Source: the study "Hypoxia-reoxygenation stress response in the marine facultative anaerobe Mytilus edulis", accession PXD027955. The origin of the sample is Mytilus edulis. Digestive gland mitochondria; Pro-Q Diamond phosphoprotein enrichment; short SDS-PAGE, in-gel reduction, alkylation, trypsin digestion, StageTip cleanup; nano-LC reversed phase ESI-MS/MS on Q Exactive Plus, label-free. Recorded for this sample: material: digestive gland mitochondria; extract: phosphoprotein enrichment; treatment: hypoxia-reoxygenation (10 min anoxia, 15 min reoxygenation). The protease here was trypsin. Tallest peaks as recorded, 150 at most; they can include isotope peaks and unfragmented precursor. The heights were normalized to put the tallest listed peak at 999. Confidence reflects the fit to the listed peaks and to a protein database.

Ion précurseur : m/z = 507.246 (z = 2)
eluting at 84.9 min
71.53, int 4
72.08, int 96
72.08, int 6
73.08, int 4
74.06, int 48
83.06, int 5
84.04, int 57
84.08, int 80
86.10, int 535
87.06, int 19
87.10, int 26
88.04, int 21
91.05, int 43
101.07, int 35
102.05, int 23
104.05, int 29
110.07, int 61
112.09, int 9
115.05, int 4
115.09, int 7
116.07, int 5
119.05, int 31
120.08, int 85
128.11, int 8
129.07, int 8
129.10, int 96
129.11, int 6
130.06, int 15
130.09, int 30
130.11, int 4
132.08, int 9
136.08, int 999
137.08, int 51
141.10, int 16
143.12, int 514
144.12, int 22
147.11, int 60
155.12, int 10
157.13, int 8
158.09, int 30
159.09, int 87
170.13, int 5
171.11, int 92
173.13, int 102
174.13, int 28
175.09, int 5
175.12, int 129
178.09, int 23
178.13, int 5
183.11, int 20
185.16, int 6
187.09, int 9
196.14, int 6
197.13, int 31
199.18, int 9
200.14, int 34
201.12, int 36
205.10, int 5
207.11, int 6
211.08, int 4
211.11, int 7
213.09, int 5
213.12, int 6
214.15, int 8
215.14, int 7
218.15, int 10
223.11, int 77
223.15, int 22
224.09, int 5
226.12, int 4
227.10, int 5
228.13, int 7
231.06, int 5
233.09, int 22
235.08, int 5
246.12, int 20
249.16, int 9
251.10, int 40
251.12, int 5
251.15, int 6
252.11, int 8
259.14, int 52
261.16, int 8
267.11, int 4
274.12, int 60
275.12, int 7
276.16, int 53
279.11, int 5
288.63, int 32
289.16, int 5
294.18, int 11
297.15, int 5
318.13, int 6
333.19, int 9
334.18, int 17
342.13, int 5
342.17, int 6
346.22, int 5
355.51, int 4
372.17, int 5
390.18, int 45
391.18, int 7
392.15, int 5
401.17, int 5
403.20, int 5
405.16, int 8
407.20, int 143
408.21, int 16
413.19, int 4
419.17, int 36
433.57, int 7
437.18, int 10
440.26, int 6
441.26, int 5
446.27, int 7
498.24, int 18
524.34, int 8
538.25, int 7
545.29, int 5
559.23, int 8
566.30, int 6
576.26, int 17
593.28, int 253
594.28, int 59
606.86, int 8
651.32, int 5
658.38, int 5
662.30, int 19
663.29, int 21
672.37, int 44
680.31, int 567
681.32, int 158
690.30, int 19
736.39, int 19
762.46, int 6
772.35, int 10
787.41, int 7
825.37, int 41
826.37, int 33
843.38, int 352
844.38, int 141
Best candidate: GLYSWMTR, 0.99
Chemical formula: C46H68N12O12S
Calculated monoisotopic mass: 1012.4800 Da
Protein match: Proteasome subunit beta (MEDL_16952, A0A8S3RB77)
Location: 130-137
Matched peaks:
74.06 → T immonium
86.10 → L/I immonium
87.10 → L/I immonium iso1
104.05 → M immonium
112.09 → R-NH3 immonium
136.08 → Y immonium
137.08 → Y immonium iso1
143.12 → a2
144.12 → a2 iso1
158.09 → y1-NH3
159.09 → W immonium
171.11 → b2
175.12 → y1
205.10 → MT-CO internal
223.11 → YS-CO internal
233.09 → MT internal
246.12 → SW-CO internal
251.10 → YS internal
259.14 → y2-NH3
274.12 → SW internal
275.12 → SW internal iso1
276.16 → y2
288.63 → y4-NH3++
297.15 → y4++
318.13 → WM internal
334.18 → b3
390.18 → y3-NH3
391.18 → y3-NH3 iso1
403.20 → b4-H2O
405.16 → SWM internal
407.20 → y3
408.21 → y3 iso1
419.17 → WMT internal
437.18 → YSW internal
498.24 → precursor-H2O++
576.26 → y4-NH3
593.28 → y4
594.28 → y4 iso1
662.30 → y5-H2O
663.29 → y5-NH3
680.31 → y5
681.32 → y5 iso1
825.37 → y6-H2O
826.37 → y6-H2O iso1
843.38 → y6
844.38 → y6 iso1